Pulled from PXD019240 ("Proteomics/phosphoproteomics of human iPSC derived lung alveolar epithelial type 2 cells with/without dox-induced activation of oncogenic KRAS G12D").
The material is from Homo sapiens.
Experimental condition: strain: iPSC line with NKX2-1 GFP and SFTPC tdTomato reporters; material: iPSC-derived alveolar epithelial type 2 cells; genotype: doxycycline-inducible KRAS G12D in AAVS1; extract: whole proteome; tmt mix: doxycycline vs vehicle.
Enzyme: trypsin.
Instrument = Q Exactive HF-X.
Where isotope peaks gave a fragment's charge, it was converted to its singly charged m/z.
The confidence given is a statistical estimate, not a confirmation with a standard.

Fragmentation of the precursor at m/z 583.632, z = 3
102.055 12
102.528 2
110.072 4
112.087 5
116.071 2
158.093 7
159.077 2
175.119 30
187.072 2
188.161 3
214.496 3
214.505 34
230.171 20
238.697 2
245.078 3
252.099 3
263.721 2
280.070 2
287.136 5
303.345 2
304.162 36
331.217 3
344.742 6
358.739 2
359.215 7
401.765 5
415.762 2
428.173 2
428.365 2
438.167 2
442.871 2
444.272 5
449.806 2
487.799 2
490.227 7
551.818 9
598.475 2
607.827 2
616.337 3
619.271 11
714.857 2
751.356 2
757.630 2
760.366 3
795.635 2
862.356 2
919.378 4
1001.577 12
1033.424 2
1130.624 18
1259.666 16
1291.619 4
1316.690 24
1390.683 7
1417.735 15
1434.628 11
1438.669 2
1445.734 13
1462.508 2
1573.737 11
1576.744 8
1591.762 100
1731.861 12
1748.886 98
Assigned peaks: [(102.06, "E immonium"), (112.09, "R-NH3 immonium"), (158.09, "y1-NH3"), (175.12, "y1"), (230.17, "cleaved tag"), (287.14, "y2-NH3"), (304.16, "y2"), (331.22, "a1"), (358.74, "b2^2"), (359.22, "b1"), (415.76, "b3^2"), (444.27, "b4^2"), (490.23, "y4"), (619.27, "y5"), (714.86, "b9-NH3^2"), (862.36, "y7"), (919.38, "y8"), (1001.58, "b5"), (1033.42, "y9"), (1130.62, "b6"), (1259.67, "b7"), (1316.69, "b8"), (1390.68, "y10"), (1417.74, "a9"), (1445.73, "b9"), (1748.89, "p")]
Proposed peptides:
  [TMT6plex]-EK[TMT6plex]NGNEEGEER (99%)
Modifications: a TMT 6/10/11-plex tag on the N-terminus and a TMT 6/10/11-plex tag on K2
Monoisotopic mass: 1747.8743 Da
Matched intensity: 58%
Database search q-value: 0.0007
Order not fixed by the main ion series: none